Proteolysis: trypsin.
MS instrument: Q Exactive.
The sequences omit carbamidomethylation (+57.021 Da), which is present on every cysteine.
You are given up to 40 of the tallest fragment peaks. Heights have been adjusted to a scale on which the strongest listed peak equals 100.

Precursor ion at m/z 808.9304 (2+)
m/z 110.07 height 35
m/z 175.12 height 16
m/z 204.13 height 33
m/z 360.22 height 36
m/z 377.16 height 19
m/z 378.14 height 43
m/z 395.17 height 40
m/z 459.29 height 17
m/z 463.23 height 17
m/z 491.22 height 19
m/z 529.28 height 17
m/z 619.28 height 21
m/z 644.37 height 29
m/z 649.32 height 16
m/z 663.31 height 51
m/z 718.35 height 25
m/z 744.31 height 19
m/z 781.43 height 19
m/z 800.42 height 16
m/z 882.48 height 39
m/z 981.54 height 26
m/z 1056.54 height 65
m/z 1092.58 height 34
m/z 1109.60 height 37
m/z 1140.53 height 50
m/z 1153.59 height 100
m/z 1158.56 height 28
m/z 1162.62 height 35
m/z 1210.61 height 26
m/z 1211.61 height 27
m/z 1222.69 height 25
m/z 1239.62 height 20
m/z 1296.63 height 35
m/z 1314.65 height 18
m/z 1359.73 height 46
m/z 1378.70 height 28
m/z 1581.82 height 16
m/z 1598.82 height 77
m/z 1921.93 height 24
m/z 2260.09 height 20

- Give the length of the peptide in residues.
  A total of 15 residues.

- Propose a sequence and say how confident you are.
  QEHIQVTHGQVGVGK
Certainty: 0.99

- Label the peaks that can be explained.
  378.14  b3-NH3
395.17  b3
882.48  y9
1109.60  y11
360.22  y4
110.07  Imm-H
1092.58  y11-NH3
204.13  y2
644.37  y7
1158.56  b10
981.54  y10
1222.69  y12
718.35  b6-NH3
619.28  b5-NH3
1239.62  b11-H2O
377.16  b3-H2O
781.43  y8
491.22  b4-NH3
1314.65  b12
459.29  y5
800.42  precursor-NH3^2+
649.32  b12-NH3^2+

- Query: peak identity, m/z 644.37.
  m/z 644.37: y7, the last 7 residues (GQVGVGK), charge 1+.

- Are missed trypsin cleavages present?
  None.

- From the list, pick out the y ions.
  y2, y4, y5, y7, y8, y9, y10, y11 and y12.

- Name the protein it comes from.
  Titin (Ttn, A2ASS6), residues 684 to 698.